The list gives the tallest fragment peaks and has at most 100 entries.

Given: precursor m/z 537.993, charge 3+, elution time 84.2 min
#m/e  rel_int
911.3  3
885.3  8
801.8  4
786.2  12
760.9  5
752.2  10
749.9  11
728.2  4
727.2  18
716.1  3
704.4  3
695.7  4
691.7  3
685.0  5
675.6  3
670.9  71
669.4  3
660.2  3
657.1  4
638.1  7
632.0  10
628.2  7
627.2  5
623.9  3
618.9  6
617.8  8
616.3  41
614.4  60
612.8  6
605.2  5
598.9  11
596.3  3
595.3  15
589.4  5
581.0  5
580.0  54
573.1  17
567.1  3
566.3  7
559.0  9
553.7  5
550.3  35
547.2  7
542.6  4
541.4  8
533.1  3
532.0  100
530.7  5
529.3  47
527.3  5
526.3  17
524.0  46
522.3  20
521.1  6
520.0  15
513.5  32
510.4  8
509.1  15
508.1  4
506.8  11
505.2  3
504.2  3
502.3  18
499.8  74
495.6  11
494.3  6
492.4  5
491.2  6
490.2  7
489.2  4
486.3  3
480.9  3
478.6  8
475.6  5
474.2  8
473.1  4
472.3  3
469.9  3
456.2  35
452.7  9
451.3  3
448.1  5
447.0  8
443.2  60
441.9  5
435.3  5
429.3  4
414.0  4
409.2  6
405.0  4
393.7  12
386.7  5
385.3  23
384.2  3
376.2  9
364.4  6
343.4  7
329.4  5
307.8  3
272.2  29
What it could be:
* [+229.1629]-VTVQEVLTQLPR [0.99]
Calculated mass: 1610.9558 Da | Bond coverage: 6 of 11 | From protein: Focadhesin (Focad, A2AKG8) | Measured neutral mass: 1610.957 Da
Assignments: y2 = 272.2 | y3 = 385.3 | b6^2 = 443.2 | b7^2 = 499.8 | y4 = 513.5 | b3 = 529.3 | p-H2O^3 = 532.0 | b8-H2O^2 = 541.4 | b8^2 = 550.3 | y5 = 614.4 | b10^2 = 670.9

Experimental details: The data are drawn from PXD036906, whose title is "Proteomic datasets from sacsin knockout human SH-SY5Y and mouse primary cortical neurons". Sample from Mus musculus. The proteins were cleaved with trypsin. Fragmentation method: CID. Fragment m/z values are accurate only to about 0.5.